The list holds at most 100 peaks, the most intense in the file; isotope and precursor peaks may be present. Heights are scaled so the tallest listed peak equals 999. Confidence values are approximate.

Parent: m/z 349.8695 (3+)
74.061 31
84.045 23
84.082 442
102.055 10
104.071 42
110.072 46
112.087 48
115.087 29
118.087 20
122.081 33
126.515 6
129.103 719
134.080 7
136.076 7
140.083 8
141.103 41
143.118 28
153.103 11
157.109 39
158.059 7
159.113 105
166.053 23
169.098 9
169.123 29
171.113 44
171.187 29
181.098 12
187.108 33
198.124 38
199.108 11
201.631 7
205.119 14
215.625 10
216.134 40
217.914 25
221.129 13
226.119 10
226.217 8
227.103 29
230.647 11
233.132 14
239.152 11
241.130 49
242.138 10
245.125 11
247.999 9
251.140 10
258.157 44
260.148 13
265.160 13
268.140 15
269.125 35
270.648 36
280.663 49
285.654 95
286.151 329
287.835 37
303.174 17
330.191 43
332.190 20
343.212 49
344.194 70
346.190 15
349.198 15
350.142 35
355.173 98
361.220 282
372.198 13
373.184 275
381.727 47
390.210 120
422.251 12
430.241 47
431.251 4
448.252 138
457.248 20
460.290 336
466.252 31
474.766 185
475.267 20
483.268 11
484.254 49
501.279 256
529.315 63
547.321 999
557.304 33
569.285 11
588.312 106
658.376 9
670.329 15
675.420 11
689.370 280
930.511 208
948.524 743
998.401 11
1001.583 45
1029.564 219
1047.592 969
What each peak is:
  118.087 y1 +V
  205.119 y2 +S
  361.220 y3 +R
  460.290 y4 +V
  230.647 y4 2+
  547.321 y5 +S
  675.420 y6 +K
  381.727 y7 2+ +S
  286.151 b2 +RE
  373.184 b3 +S
  501.279 b4 +K
  251.140 b4 2+
  588.312 b5 +S
  344.194 b6 2+ +V
  930.511 b8 +RS
  187.108 y2-H2O
  343.212 y3-H2O
  529.315 y5-H2O
  265.160 y5-H2O 2+
  268.140 b2-H2O
  269.125 b2-NH3
  355.173 b3-H2O
  483.268 b4-H2O
  484.254 b4-NH3
  242.138 b4-H2O 2+
  285.654 b5-H2O 2+
  457.248 b8-NH3 2+
  258.157 a2
  1047.592 precursor
  198.124 int(SK-H2O)
  216.134 int(SK)
  430.241 int(SVRS)
  84.045 imm. E-H2O
  84.082 imm. K-NH3
  102.055 imm. E
  112.087 imm. R-NH3
Leading candidate: RESKSVRSV
Est. probability: 0.99
Share of listed intensity explained: 58%
Bonds covered: 7 of 8
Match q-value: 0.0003
Precursor neutral mass: 1046.587 Da
Order not fixed by the main ion series: R1-E2

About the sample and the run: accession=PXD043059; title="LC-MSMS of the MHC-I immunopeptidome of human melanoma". Sample from Homo sapiens. Recorded for this sample: extract: MHC class I immunoprecipitated peptides. Undigested sample; no protease applied. The data come from orbitrap.